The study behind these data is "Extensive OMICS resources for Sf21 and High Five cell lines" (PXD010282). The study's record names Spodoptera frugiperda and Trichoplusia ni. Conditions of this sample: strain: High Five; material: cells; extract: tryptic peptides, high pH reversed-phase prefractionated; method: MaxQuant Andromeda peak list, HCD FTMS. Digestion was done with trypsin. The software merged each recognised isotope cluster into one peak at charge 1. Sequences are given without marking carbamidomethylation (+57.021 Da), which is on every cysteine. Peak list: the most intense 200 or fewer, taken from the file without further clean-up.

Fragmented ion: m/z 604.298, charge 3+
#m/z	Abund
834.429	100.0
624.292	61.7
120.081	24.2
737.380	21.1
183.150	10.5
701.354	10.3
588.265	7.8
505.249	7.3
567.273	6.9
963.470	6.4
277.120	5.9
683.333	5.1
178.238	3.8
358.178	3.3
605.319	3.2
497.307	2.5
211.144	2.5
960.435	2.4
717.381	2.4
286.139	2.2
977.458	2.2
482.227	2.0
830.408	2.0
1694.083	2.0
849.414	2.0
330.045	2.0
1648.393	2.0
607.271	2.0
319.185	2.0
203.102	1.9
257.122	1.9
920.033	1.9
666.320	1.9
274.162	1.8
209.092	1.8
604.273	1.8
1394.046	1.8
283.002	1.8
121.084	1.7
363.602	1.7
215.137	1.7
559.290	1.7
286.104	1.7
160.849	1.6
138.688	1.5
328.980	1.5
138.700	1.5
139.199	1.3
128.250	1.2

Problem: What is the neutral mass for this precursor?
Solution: 1809.872 Da, the result of (m/z minus 1.00728) times 3.

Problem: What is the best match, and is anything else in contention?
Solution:
- TTQQELFEPLGFNMR (99%)

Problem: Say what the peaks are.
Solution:
| m/z | ion |
|---|---|
| 120.081 | Imm-F |
| 121.084 | Imm-F M+1 |
| 183.150 | PL-CO internal |
| 203.102 | b2 |
| 211.144 | PL internal |
| 257.122 | QQ internal |
| 277.120 | FE internal |
| 567.273 | y4 |
| 588.265 | b5 |
| 607.271 | y5-NH3 |
| 624.292 | y5 |
| 683.333 | b6-H2O |
| 701.354 | b6 |
| 737.380 | y6 |
| 830.408 | b7-H2O |
| 834.429 | y7 |
| 960.435 | b8-NH3 |
| 963.470 | y8 |
| 977.458 | b8 |

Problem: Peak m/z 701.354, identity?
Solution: Identity of m/z 701.354: b6 - the first 6 residues (TTQQEL), charge 1+.